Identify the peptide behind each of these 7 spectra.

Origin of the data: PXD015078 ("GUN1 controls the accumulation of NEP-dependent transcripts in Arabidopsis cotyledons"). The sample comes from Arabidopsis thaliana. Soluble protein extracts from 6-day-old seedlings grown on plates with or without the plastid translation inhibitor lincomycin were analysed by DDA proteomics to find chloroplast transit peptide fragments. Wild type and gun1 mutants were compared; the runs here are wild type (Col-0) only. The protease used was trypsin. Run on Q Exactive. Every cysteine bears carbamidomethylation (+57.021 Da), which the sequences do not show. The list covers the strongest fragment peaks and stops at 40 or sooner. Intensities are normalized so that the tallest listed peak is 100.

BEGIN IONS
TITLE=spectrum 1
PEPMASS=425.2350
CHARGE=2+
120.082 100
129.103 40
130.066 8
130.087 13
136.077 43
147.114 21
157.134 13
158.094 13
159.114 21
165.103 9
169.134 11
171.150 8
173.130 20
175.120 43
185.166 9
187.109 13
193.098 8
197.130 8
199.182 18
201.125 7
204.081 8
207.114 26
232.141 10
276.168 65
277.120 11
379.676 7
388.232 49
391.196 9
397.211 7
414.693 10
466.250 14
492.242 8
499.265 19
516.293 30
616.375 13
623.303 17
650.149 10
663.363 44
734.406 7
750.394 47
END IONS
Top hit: VSFQGVGR
Assignment confidence: 0.99
Calculated monoisotopic mass: 848.4505 Da | Mass error: +5.9 ppm | Explained intensity: 46%
Matched peaks: imm. F (120.082), y4 (388.232), y7 (750.394), y6 (663.363), y1 (175.120), y5 (516.293), a2 (159.114), y5-NH3 (499.265), y1-NH3 (158.094), b2 (187.109), y2 (232.141)

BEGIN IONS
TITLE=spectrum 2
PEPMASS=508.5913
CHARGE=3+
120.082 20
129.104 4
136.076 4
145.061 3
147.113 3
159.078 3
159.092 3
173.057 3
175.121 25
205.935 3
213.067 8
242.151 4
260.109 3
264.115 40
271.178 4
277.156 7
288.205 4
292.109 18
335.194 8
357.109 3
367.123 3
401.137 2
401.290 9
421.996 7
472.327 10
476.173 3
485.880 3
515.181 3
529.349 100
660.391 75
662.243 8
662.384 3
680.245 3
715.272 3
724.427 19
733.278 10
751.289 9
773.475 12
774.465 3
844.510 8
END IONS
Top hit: DGSDFSAAIMGALLR
Assignment confidence: 0.99
Calculated monoisotopic mass: 1522.7450 Da | Mass error: +4.6 ppm | Explained intensity: 67%
Matched peaks: y5 (529.349), y6 (660.391), y1 (175.121), imm. F (120.082), y7 (773.475), y4 (472.327), b8-H2O (733.278), b8 (751.289), y3 (401.290), b7-H2O (662.243), y8 (844.510), y2-NH3 (271.178), y2 (288.205), int GAL (242.151), int SA (159.078), a2 (145.061), b4-H2O (357.109), b2 (173.057), int MGA (260.109)

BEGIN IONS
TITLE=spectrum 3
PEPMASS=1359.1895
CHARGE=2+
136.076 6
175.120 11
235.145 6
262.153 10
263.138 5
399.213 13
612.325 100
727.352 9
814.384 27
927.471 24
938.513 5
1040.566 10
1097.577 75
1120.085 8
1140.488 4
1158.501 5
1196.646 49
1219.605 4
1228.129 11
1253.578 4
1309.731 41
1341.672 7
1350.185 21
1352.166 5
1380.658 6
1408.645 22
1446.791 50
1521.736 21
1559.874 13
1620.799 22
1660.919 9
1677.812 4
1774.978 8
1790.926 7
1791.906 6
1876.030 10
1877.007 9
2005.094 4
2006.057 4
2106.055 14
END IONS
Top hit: YVSESFETNTLHLVGLLSDGGVHSR
Assignment confidence: 0.99
Calculated monoisotopic mass: 2716.3457 Da | Mass error: +6.9 ppm | Explained intensity: 92%
Matched peaks: y6 (612.325), y11 (1097.577), y14 (1446.791), y12 (1196.646), y13 (1309.731), y8 (814.384), y9 (927.471), b14 (1620.799), b12 (1408.645), b13 (1521.736), precursor-H2O++ (1350.185), b19 (2106.055), y15 (1559.874), y3 (399.213), y1 (175.120), y23++ (1228.129), y2 (262.153), y18 (1876.030), y16 (1660.919), y7 (727.352), y21++ (1120.085), y17 (1774.978), imm. Y (136.076), a2 (235.145), a12 (1380.658), y18++ (938.513), b10 (1158.501), b2 (263.138), b10-H2O (1140.488), b15 (1677.812), b11-H2O (1253.578), b23-H2O++ (1219.605)

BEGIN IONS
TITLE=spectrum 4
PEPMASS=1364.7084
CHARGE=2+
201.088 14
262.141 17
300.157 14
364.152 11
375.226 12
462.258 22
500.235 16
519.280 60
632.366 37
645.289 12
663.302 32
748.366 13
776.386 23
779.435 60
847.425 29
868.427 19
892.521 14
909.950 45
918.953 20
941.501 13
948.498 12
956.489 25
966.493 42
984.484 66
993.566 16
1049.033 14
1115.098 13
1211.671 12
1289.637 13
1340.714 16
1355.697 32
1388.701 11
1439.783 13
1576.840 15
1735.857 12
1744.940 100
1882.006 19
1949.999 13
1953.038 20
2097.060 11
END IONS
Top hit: EAVAEYIAHPAHVEFATIFLGSLDK
Assignment confidence: 0.95
Calculated monoisotopic mass: 2727.3908 Da | Mass error: +4.2 ppm | Explained intensity: 97%
Matched peaks: y16 (1744.940), b9 (984.484), y5 (519.280), y7 (779.435), b17-H2O++ (909.950), b18-H2O++ (966.493), y6 (632.366), precursor-H2O++ (1355.697), b6 (663.302), b8 (847.425), a9 (956.489), b7 (776.386), y4 (462.258), y18 (1953.038), b17++ (918.953), y17 (1882.006), b16++ (868.427), y2 (262.141), y9 (993.566), y12 (1340.714), b5 (500.235), y14 (1576.840), b2 (201.088), b19++ (1049.033), y8 (892.521), b3 (300.157), y20++ (1115.098), y13 (1439.783), b18 (1949.999), b12 (1289.637), y17++ (941.501), y11 (1211.671), b6-H2O (645.289), b16 (1735.857), y3 (375.226), b19 (2097.060), b13 (1388.701), int AEY (364.152)

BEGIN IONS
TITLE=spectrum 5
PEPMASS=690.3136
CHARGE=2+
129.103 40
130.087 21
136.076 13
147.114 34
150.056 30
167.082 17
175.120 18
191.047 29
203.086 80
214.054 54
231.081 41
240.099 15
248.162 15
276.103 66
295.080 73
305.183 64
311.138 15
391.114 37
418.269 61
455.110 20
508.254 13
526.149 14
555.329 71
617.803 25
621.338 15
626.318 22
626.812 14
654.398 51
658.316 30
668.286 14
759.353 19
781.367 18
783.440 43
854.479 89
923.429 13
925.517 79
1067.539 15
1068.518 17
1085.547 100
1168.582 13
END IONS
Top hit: M(ox)M(ox)CAAEVHLGTK
Assignment confidence: 0.99
Calculated monoisotopic mass: 1378.6043 Da | Mass error: +6.0 ppm | Explained intensity: 65%
Matched peaks: y10 (1085.547), y8 (854.479), y9 (925.517), b2 (295.080), y5 (555.329), y3 (305.183), y4 (418.269), y6 (654.398), y7 (783.440), b2-CH4SO (231.081), y1-H2O (129.103), b3-CH4SO (391.114), y1 (147.114), precursor-CH4SO++ (658.316), y1-NH3 (130.087), b3 (455.110), y10-NH3 (1068.518), y2 (248.162), y10-H2O (1067.539), b4 (526.149), y11-CH4SO (1168.582)

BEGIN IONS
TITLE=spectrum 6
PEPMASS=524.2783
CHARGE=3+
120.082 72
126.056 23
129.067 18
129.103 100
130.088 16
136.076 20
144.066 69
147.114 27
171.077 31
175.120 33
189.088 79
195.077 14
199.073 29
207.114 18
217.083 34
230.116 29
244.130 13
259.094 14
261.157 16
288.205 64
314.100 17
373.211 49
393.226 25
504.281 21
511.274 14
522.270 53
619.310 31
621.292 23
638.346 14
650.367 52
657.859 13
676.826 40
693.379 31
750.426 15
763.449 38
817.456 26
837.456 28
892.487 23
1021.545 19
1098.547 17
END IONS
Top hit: TKEDFISFVDKNK
Assignment confidence: 0.99
Calculated monoisotopic mass: 1569.8039 Da | Mass error: +5.8 ppm | Explained intensity: 26%
Matched peaks: y1-H2O (129.103), imm. F (120.082), y7 (837.456), y1 (147.114), b5 (621.292), y4 (504.281), y1-NH3 (130.088), y2 (261.157), y6 (750.426), y2-NH3 (244.130)

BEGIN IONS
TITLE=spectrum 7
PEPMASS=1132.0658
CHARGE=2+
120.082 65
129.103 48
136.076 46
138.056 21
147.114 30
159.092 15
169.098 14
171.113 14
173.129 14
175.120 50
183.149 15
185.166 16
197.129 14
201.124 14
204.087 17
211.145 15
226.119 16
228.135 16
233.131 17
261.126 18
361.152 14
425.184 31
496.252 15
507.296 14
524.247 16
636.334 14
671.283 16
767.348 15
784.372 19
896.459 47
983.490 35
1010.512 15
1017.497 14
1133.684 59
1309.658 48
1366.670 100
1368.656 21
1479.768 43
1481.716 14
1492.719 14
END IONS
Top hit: YFNVM(ox)ILGPTQSPYEGGVFK
Assignment confidence: 0.99
Calculated monoisotopic mass: 2262.1031 Da | Mass error: +6.2 ppm | Explained intensity: 61%
Matched peaks: y13 (1366.670), imm. F (120.082), y12 (1309.658), y1-H2O (129.103), y8 (896.459), imm. Y (136.076), y14 (1479.768), y9 (983.490), b3 (425.184), y1 (147.114), b6 (784.372), int M(ox)I (261.126), int M(ox)I-CO (233.131), b5 (671.283), b4 (524.247), b6-NH3 (767.348), y6 (636.334), y5 (507.296), int LG (171.113)